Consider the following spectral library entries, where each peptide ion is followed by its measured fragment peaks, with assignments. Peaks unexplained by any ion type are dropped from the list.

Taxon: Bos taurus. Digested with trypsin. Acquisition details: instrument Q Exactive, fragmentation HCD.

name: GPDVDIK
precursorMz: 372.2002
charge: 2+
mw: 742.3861
mz_values: [147.113, 155.081, 187.108, 201.123, 213.087, 215.102, 229.117, 242.186, 252.097, 260.197, 270.108, 312.156, 330.129, 341.182, 343.689, 369.178, 375.224, 427.182, 443.216, 474.292, 484.206, 589.319]
intensity_values: [43, 26, 8, 23, 18, 8, 4, 10, 3, 100, 25, 5, 34, 8, 34, 3, 14, 29, 4, 17, 7, 80]
assignment: ["y1", "b2", "DV-CO internal", "DI-CO internal", "PD internal", "DV internal", "DI internal", "y2-H2O", "b3-H2O", "y2", "b3", "PDV internal", "DVD internal", "a4", "y6^2+", "b4", "y3", "PDVD internal", "DVDI internal", "y4", "b5", "y5"]
Probability: 0.99